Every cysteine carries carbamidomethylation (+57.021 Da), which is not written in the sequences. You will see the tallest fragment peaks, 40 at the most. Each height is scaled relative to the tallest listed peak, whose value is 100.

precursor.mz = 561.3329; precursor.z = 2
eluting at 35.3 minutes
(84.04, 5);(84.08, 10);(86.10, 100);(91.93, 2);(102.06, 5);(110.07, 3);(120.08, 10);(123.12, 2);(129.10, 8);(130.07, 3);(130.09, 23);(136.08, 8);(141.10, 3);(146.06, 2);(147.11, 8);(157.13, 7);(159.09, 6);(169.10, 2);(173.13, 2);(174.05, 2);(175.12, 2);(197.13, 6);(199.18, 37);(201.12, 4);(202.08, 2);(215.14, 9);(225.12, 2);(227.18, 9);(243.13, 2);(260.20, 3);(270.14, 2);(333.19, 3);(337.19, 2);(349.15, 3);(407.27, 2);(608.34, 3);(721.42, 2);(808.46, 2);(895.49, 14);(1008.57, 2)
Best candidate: LISSISNFLK
Confidence in the match: very high
Other contenders: none
Elemental formula: C52H88N12O15; Monoisotopic mass: 1120.6492 Da; Explained intensity: 76%; Bond coverage: 8 of 9; Source protein: DUF368 domain-containing protein (Cthe_2510, A3DID3); Position in protein: 42-51; Species: Acetivibrio thermocellus; Measured neutral mass: 1120.651 Da
What each peak is: 84.08 Imm-K-NH3; 86.10 Imm-L/I; 120.08 Imm-F; 129.10 y1-H2O; 130.09 y1-NH3; 147.11 y1; 173.13 int(IS-CO); 199.18 a2; 201.12 int(IS); 202.08 int(SN); 227.18 b2; 260.20 y2; 349.15 int(SNF); 407.27 y3; 608.34 y5; 721.42 y6; 808.46 y7; 895.49 y8; 1008.57 y9

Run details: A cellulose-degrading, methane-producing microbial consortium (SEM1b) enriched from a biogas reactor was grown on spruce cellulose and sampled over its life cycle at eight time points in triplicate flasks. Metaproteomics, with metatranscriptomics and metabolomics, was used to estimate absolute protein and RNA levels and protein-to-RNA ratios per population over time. Sample details: organism: SEM1b microbial consortium (Ruminiclostridium thermocellum, Coprothermobacter proteolyticus, Methanothermobacter thermautotrophicus and others); material: cells from culture; medium: spruce cellulose medium; time: 13 h. Protease used: trypsin. Mass spectrometer: Q Exactive. Fragmentation method: HCD.